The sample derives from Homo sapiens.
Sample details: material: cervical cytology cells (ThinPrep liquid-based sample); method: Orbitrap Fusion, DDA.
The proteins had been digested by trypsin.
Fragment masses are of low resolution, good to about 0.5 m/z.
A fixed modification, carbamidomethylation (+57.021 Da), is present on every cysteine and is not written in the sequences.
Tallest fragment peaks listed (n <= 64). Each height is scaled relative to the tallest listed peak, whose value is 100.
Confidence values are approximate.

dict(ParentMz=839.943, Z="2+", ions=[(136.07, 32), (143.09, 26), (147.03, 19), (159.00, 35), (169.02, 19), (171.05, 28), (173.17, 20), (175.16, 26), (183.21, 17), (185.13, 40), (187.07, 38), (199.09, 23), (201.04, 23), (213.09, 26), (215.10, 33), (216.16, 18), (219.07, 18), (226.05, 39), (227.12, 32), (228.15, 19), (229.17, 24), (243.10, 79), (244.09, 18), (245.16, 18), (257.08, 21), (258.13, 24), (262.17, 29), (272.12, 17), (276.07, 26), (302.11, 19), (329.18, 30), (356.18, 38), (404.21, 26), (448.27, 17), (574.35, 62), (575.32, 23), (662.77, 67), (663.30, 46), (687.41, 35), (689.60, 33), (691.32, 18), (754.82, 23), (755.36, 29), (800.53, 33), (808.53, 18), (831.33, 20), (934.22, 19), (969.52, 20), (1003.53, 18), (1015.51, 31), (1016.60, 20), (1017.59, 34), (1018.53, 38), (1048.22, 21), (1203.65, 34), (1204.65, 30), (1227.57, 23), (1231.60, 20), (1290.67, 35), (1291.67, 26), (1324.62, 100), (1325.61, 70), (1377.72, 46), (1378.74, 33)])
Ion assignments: 147.03 (y1 +K); 276.07 (y2 +E); 404.21 (y3 +K); 574.35 (y5 +GL); 687.41 (y6 +I); 800.53 (y7 +L); 1015.51 (y9 +SQ); 1203.65 (y11 +GM); 1290.67 (y12 +S); 1377.72 (y13 +S); 689.60 (y13^2); 755.36 (y14^2 +M); 171.05 (b2 +GL); 302.11 (b3 +M); 258.13 (y2-H2O); 143.09 (a2); 448.27 (a5); 575.32 (y5 13C); 1016.60 (y9 13C); 1204.65 (y11 13C); 1291.67 (y12 13C); 1378.74 (y13 13C)
ID: GLMSSGMSQLIGLKEK
Estimated probability: 0.99
Other contenders: none close
Modifications: none
Chemical formula: C71H127N19O23S2
Calculated mass: 1677.8794 Da
Intensity explained: 34%
Bond coverage: 11 of 15
Source protein: Plakophilin-1 (PKP1, Q13835)
Protein's organism: Homo sapiens
Neutral mass: 1677.871 Da